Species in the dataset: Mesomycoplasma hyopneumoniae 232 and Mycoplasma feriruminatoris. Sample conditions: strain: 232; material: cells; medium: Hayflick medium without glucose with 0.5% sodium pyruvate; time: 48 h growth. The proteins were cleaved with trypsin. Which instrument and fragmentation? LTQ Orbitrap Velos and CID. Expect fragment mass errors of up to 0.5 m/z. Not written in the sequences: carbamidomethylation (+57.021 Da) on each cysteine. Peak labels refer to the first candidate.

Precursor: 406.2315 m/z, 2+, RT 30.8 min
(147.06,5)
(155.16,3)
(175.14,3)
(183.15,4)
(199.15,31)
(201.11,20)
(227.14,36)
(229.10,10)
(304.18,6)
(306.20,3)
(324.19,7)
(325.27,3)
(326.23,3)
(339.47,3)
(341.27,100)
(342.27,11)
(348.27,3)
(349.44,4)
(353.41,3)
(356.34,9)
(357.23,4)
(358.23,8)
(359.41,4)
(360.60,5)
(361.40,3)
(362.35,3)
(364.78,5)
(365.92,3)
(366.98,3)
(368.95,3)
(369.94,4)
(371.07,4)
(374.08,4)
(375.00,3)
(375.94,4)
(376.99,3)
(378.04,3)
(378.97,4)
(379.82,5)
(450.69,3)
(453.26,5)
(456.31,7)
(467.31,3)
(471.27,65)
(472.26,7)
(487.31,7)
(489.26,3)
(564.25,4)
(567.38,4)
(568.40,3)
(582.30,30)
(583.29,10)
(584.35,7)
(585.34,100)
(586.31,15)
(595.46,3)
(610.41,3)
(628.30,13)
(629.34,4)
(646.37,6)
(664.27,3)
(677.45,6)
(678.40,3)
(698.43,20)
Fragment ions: 341.27 -> y3 +PPK, 456.31 -> y4 +D, 229.10 -> y4(2+), 585.34 -> y5 +E, 698.43 -> y6 +L, 227.14 -> b2 +IL, 356.34 -> b3 +E, 471.27 -> b4 +D, 567.38 -> y5-H2O, 453.26 -> b4-H2O, 199.15 -> a2, 472.26 -> b4 iso1, 586.31 -> y5 iso1
Peptide matches:
1. ILEDPPK	99%
Mods: none | Chemical formula: C37H62N8O12 | Theoretical neutral mass: 810.4487 Da | Error: -0.3 ppm | Share of listed intensity explained: 61% | Bonds covered: 4 of 6 | Species: Mesomycoplasma hyopneumoniae | Residues whose order the peaks leave open: P5-K7